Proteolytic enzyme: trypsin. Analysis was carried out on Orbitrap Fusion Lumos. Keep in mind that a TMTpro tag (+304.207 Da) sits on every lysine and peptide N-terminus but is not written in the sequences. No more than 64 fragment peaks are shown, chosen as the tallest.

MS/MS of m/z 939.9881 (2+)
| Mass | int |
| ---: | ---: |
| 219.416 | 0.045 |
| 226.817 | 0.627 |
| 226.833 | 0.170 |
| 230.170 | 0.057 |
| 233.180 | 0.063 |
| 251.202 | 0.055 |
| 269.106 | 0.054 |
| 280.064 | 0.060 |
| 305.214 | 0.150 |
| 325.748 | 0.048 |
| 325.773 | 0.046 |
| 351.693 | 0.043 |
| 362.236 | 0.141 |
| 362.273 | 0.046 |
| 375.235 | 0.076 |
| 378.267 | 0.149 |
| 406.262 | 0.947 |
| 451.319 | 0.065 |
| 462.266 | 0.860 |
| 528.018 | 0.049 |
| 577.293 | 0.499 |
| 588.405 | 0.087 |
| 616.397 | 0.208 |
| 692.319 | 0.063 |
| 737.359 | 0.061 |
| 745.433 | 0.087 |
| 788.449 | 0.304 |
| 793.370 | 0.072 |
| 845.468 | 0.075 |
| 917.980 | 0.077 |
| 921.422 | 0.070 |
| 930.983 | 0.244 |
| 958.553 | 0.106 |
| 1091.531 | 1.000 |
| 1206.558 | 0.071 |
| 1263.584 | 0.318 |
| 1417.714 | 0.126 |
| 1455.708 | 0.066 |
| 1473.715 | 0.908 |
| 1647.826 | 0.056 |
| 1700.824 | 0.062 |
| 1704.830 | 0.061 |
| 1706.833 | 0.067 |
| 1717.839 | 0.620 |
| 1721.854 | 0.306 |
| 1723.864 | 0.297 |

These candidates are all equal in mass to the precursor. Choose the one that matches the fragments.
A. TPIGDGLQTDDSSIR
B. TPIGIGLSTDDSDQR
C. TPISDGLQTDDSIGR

The answer is A. Matches among the b and y ions: 17 for A, 7 for B and 7 for C.

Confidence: 0.99
Assigned peaks: 1091.531: y(10); 406.262: b(1); 1473.715: y(14); 462.266: y(4); 577.293: y(5); 1263.584: y(12); 788.449: b(5); 930.983: p-H2O(2+); 616.397: b(3); 305.214: cleaved tag; 378.267: a(1); 1417.714: b(11); 958.553: b(7); 588.405: a(3); 375.235: y(3); 845.468: b(6); 793.370: y(7); 1206.558: y(11); 921.422: y(8); 1455.708: y(14)-H2O; 692.319: y(6); 737.359: y(14)(2+)